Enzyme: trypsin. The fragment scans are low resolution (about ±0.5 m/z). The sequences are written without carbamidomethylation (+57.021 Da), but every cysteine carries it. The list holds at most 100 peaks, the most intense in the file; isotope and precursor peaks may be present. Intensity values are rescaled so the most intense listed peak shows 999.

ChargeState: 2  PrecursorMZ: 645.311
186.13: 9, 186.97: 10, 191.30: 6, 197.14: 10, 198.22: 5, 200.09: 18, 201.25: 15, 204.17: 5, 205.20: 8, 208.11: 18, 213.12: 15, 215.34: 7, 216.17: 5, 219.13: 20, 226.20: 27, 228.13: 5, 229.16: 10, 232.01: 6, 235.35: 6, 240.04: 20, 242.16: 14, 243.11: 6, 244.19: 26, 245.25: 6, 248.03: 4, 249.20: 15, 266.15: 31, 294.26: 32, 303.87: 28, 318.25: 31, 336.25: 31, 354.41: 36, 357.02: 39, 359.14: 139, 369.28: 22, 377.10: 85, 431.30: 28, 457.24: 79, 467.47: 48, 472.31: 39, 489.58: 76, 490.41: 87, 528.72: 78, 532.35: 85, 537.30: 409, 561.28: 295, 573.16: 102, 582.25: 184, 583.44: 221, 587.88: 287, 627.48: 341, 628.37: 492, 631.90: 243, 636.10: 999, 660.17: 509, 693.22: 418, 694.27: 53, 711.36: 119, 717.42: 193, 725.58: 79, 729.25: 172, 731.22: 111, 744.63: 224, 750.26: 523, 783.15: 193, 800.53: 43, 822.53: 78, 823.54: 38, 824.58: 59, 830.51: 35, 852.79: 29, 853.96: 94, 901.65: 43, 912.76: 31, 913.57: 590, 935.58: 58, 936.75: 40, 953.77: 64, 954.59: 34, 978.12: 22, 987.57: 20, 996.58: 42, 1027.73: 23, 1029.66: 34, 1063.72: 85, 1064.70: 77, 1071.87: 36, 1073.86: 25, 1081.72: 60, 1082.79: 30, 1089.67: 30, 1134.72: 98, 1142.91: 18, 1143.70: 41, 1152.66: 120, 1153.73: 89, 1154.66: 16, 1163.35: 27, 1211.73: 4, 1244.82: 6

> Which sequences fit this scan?
DTCPVGVATQNK
Certainty: 99%
Competing matches: n/a

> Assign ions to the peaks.
m/z 244.19: y2-17
m/z 359.14: b3-18 or y7^2+
m/z 377.10: b3
m/z 472.31: y4-18
m/z 490.41: y4
m/z 537.30: y10^2+
m/z 561.28: y5
m/z 573.16: b5
m/z 587.88: y11^2+
m/z 636.10: precursor-18^2+
m/z 660.17: y6
m/z 711.36: b7-18
m/z 717.42: y7
m/z 729.25: b7
m/z 913.57: y9

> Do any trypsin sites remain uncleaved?
There are none.

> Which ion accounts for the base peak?
m/z 636.10 is identified as precursor-18^2+, representing the whole peptide after loss of water.

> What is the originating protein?
Glutamate synthase, large subunit (gltB, A0A0H3KEH4), residues 1108 to 1119.